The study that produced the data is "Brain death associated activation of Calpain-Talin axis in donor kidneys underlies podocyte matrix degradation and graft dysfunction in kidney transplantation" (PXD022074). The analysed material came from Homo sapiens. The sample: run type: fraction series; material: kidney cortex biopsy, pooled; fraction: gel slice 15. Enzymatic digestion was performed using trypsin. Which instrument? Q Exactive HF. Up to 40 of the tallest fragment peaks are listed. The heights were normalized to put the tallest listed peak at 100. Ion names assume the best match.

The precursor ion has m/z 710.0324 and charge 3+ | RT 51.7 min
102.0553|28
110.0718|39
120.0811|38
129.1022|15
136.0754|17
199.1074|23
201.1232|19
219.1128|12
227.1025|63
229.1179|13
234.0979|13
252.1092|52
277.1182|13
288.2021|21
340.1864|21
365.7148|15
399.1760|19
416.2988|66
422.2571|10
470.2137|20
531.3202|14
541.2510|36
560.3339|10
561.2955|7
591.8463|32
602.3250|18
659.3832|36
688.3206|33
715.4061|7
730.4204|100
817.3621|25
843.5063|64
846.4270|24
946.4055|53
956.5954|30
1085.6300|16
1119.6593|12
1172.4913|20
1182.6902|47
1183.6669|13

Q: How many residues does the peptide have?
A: The peptide has 19 residues.

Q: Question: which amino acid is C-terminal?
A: K (lysine).

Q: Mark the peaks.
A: imm E (102.06), imm H (110.07), imm F (120.08), y1-18 (129.10), EP-28 internal (199.11), DI-28 internal (201.12), FA internal (219.11), EP internal (227.10), DI internal (229.12), b3-18 (234.10), b3 (252.11), FE internal (277.12), PEL internal (340.19), y6^2+ (365.71), b4 (399.18), y3 (416.30), y7^2+ (422.26), b5 (470.21), y4 (531.32), b6 (541.25), y10^2+ (591.85), y5 (659.38), b7 (688.32), y6 (730.42), b8 (817.36), y7 (843.51), b9 (946.41), y8 (956.60), y9 (1085.63), b11 (1172.49), y10 (1182.69)

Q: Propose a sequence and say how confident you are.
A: GGHFAAFEEPELLAQDIRK
Conf.: 99%

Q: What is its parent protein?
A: Epoxide hydrolase 1 (EPHX1, P07099), residues 429 to 447.

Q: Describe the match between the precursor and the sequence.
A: With a calculated m/z of 710.0322, the error comes to +0.2 ppm.

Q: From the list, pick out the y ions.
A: y3, y4, y5, y6, y7, y8, y9 and y10.

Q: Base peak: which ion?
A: m/z 730.4204 is y6: the last 6 residues (AQDIRK), charge 1+.